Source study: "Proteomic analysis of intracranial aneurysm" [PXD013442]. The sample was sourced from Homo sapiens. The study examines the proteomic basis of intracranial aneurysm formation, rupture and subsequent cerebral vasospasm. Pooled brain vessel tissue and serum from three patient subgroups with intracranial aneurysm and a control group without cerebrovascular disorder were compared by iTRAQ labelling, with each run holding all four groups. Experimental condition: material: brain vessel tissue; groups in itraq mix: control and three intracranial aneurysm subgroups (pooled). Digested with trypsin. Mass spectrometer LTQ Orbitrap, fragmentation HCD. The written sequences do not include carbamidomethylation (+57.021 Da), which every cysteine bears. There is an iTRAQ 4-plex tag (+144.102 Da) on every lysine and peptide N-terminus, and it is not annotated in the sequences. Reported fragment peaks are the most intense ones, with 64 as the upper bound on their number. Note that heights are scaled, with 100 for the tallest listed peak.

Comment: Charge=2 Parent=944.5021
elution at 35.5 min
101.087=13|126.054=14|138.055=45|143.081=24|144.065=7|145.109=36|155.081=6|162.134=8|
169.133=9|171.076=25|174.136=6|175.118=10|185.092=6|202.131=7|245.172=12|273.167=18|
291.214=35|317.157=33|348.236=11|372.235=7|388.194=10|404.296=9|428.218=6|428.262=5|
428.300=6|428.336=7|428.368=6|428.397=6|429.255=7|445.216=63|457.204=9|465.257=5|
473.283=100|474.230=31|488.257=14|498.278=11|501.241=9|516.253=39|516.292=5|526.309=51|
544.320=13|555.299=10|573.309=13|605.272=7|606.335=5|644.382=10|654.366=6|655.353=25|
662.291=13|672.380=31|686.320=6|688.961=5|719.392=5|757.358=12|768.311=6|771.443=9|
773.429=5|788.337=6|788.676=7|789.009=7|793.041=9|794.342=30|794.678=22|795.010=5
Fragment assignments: y1 +K = 291.214 | y3 +E[-18.0106]A = 473.283 | y4 +A = 544.320 | y6 +VQ = 771.443 | b1 +Q = 273.167 | b2 +V = 372.235 | b3 +G = 429.255 | b4 +S = 516.292 | b5 +G = 573.309 | b6 +V = 672.380 | b7 +T = 773.429 | y4-H2O = 526.309 | b4-H2O = 498.278 | b5-H2O = 555.299 | b6-H2O = 654.366 | b6-NH3 = 655.353 | a1 = 245.172 | a6 = 644.382 | whole tag = 145.109
Match: QVGSGVTTDQVQAE[-18.0106]AK (very likely, 85%)
Mods: dehydration on E14
Elemental formula: C74[13C]6H134N22[15N]2O28
Mass error: -2.4 ppm
Matched intensity: 41%
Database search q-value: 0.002
Observed mass: 1886.990 Da